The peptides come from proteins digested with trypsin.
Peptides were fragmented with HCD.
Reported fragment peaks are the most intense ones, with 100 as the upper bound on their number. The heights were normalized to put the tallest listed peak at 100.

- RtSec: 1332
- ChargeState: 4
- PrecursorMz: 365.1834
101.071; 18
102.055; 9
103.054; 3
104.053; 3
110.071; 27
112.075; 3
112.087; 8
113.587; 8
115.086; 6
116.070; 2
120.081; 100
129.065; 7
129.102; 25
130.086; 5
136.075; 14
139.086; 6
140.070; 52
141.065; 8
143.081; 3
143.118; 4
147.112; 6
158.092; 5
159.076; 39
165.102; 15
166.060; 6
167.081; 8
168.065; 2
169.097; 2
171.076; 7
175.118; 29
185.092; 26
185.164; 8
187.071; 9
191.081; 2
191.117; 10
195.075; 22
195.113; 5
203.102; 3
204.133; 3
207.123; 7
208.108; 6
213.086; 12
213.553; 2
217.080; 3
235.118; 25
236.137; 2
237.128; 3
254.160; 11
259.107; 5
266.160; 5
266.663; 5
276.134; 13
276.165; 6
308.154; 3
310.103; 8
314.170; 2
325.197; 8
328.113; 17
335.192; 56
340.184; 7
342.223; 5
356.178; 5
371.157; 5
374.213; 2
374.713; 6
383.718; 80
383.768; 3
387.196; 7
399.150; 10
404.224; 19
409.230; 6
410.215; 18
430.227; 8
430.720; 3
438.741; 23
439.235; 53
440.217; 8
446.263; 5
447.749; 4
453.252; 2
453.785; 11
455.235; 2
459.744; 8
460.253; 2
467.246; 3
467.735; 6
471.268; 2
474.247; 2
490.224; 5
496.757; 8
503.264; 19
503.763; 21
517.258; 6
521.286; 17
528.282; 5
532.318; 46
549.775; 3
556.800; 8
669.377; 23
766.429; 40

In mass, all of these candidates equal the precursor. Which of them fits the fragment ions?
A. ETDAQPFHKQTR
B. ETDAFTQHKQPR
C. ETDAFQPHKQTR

Answer: C
Series b and y, matched ions: 9 for A, 4 for B and 12 for C.

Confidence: 0.99
Peaks accounted for: 175.12 (y1), 276.17 (y2), 404.22 (y3), 532.32 (y4), 266.66 (y4 2+), 669.38 (y5), 335.19 (y5 2+), 766.43 (y6), 383.72 (y6 2+), 447.75 (y7 2+), 521.29 (y8 2+), 556.80 (y9 2+), 158.09 (y1-NH3), 387.20 (y3-NH3), 374.71 (y6-H2O 2+), 438.74 (y7-H2O 2+), 439.24 (y7-NH3 2+), 213.09 (b2-H2O), 328.11 (b3-H2O), 399.15 (b4-H2O), 102.06 (a1), 203.10 (a2), 159.08 (internal-DA-CO), 187.07 (internal-DA), 207.12 (internal-PH-CO), 217.08 (internal-TD), 235.12 (internal-PH), 266.16 (internal-HK), 276.13 (internal-FQ), 101.07 (imm(Q)), 110.07 (imm(H)), 112.09 (imm(R-NH3)), 120.08 (imm(F))